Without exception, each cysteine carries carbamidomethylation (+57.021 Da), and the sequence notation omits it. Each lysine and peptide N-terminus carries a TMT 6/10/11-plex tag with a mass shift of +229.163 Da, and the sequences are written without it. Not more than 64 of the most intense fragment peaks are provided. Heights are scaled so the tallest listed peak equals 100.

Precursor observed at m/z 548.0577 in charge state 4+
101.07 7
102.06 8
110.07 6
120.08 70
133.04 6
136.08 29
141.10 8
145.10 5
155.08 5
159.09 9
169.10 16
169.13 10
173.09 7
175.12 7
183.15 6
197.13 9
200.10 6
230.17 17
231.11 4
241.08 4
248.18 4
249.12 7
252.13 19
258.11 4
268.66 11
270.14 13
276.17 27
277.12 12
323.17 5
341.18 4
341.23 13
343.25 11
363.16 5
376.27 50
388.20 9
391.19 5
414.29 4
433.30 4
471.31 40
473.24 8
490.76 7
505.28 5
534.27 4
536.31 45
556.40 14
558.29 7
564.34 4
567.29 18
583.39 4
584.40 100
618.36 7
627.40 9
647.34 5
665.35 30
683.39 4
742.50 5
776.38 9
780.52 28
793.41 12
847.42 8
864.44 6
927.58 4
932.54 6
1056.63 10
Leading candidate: LAGLPVFEPATAQECK
How sure: 0.99
Modified residues: only the fixed ones | Monoisotopic mass: 2188.1968 Da | Precursor mass error: +2.2 ppm | Cleavages seen: 12 of 15 | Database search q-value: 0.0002 | Species: Oceanidesulfovibrio marinus | Measured neutral mass: 2188.202 Da | Order not shown by the fragments: P5-V6, P9-T11
Ions assigned: Q immonium 101.07; E immonium 102.06; F immonium 120.08; C(cam) immonium 133.04; PA-CO internal 141.10; AT-CO internal 145.10; AT-H2O internal 155.08; PA internal 169.10; PV-CO internal 169.13; AT internal 173.09; PV internal 197.13; AQ internal 200.10; tag ion 230.17; FE-CO internal 249.12; PAT-H2O internal 252.13; QE internal 258.11; y2^2+ 268.66; PAT internal 270.14; FE internal 277.12; PATA internal 341.18; b1 343.25; y1 376.27; y4-H2O^2+ 388.20; b2 414.29; b3 471.31; PVFE internal 473.24; y2 536.31; a4 556.40; y8-H2O^2+ 558.29; y8^2+ 567.29; b4 584.40; y3-H2O 647.34; y3 665.35; y4-NH3 776.38; b6 780.52; y4 793.41; y5-NH3 847.42; y5 864.44; b7 927.58; b8 1056.63

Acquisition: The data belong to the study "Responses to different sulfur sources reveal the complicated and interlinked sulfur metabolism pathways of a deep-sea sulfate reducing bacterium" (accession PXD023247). Sample: Oceanidesulfovibrio marinus. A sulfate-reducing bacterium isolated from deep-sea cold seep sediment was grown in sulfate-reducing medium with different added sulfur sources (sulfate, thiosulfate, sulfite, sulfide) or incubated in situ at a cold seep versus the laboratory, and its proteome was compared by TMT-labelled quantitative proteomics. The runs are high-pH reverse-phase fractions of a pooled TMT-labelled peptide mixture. Experimental condition: run type: fraction series; strain: CS1; material: cells. Proteins were digested with trypsin. MS instrument: Q Exactive Plus | fragmentation: HCD.